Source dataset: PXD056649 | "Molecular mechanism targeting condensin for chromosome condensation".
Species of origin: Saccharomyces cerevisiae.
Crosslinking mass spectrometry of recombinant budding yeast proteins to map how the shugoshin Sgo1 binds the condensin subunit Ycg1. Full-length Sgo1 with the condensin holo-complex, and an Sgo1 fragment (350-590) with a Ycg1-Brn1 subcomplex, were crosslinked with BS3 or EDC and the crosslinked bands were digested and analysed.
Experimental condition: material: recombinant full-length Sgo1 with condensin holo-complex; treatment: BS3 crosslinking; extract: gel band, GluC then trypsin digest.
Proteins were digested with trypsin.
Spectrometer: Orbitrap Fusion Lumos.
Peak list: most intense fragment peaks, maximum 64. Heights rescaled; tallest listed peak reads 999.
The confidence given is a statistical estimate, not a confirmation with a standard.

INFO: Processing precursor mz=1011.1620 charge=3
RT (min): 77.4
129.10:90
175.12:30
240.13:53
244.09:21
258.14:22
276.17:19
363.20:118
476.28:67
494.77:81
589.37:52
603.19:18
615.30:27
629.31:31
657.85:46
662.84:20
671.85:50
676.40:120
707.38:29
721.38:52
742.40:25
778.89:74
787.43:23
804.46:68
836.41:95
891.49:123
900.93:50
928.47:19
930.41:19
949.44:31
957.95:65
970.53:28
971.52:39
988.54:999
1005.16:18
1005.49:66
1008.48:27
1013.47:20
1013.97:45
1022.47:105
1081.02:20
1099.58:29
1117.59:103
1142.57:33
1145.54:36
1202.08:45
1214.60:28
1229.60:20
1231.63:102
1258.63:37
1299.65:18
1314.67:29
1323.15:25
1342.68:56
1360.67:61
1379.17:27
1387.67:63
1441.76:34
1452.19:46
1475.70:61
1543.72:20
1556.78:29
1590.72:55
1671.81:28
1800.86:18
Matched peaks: 175.12 is y1, 240.13 is b2-H2O, 244.09 is int EN, 258.14 is b2, 276.17 is y2, 363.20 is y3, 476.28 is y4, 494.77 is y9++, 589.37 is y5, 615.30 is b10++, 629.31 is b5, 662.84 is b11-H2O++, 671.85 is b11++, 676.40 is y6, 721.38 is b12++, 742.40 is b6, 778.89 is b13++, 787.43 is y7-NH3, 804.46 is y7, 836.41 is b14++, 891.49 is y8, 900.93 is b15++, 949.44 is b16-NH3++, 957.95 is b16++, 970.53 is y9-H2O, 971.52 is y9-NH3, 988.54 is y9, 1005.16 is precursor-H2O+++, 1005.49 is precursor-NH3+++, 1013.47 is b17-H2O++, 1013.97 is b17-NH3++, 1022.47 is b17++, 1081.02 is y19++, 1099.58 is y10-H2O, 1117.59 is y10, 1142.57 is b9, 1145.54 is y20++, 1202.08 is y21++, 1214.60 is y11-NH3, 1229.60 is b10, 1231.63 is y11, 1258.63 is y22++, 1323.15 is y23++, 1342.68 is b11, 1360.67 is y12, 1379.17 is y24-NH3++, 1387.67 is y24++, 1441.76 is b12, 1452.19 is y25++, 1475.70 is y13, 1556.78 is b13, 1590.72 is y14, 1671.81 is b14, 1800.86 is b15
Call: KEEELIERDSLVDDENEPSQSLISTR
How sure: near certain, 99%
Close rivals: nothing close
Modifications: none | Calculated monoisotopic mass: 3030.4629 Da | Precursor mass error: +0.4 ppm | Bonds covered: 24 of 25 | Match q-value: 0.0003 | Species: Saccharomyces cerevisiae | Observed mass: 3030.464 Da